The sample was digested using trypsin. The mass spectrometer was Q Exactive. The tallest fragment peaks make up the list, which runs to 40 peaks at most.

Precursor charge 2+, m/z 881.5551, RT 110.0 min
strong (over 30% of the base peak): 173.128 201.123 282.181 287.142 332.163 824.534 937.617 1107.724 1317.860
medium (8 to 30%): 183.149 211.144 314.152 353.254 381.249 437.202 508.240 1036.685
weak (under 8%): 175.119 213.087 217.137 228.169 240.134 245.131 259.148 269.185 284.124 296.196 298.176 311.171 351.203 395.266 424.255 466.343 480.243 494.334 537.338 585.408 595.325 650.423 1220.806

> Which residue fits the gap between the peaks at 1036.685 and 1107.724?
The distance between the peaks is 71.039, which fits the residue mass of alanine (A), 71.037.

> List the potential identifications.
SLMLPIAVLPAAALLLR, 99%

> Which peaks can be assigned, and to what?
{"a2": 173.128, "y1": 175.119, "int. LP-CO": 183.149, "b2": 201.123, "int. LP": 211.144, "int. LM-CO": 217.137, "int. PAA": 240.134, "int. LM": 245.131, "int. PIA": 282.181, "int. PAAA": 311.171, "b3-H2O": 314.152, "b3": 332.163, "int. PIAV": 381.249, "int. LPIA": 395.266, "int. PAAAL": 424.255, "int. PIAVL": 494.334, "int. PAAALL": 537.338, "y5": 585.408, "y8": 824.534, "y9": 937.617, "y10": 1036.685, "y11": 1107.724, "y12": 1220.806, "y13": 1317.860}

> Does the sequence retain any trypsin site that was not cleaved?
No site was missed.